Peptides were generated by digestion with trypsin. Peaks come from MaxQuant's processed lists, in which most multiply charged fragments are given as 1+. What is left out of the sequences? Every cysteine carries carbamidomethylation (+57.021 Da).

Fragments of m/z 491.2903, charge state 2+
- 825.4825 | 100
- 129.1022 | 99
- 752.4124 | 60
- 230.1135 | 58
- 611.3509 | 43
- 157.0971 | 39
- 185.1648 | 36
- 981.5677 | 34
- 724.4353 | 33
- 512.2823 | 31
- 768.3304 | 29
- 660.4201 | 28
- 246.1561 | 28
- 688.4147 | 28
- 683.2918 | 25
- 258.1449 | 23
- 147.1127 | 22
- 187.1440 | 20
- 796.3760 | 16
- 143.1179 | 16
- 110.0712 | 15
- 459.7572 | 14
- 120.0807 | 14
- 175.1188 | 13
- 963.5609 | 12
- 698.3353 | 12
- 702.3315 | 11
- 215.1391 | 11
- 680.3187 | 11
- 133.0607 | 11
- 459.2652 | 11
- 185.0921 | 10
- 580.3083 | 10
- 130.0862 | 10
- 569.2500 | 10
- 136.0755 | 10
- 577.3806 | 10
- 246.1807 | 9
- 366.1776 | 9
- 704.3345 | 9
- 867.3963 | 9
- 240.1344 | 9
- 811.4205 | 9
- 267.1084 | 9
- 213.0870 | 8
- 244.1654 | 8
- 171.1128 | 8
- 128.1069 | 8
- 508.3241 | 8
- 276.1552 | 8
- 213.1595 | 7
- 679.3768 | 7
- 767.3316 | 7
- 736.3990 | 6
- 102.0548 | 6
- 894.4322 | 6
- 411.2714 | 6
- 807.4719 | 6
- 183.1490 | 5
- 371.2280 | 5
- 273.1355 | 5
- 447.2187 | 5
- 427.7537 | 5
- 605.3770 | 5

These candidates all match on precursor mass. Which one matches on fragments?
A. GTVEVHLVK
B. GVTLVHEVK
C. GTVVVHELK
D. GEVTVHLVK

GVTLVHEVK, labeled B. Matched b and y ions: 5 for A, 10 for B, 3 for C and 3 for D.

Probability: 99%
Peak annotations: 147.1127 (y1), 246.1807 (y2), 512.2823 (y4), 611.3509 (y5), 724.4353 (y6), 825.4825 (y7), 157.0971 (b2), 258.1449 (b3), 371.2280 (b4), 736.3990 (b7), 130.0862 (y1-NH3), 807.4719 (y7-H2O), 240.1344 (b3-H2O), 129.1022 (a2), 981.5677 (precursor), 366.1776 (internal VHE), 102.0548 (immonium E), 110.0712 (immonium H)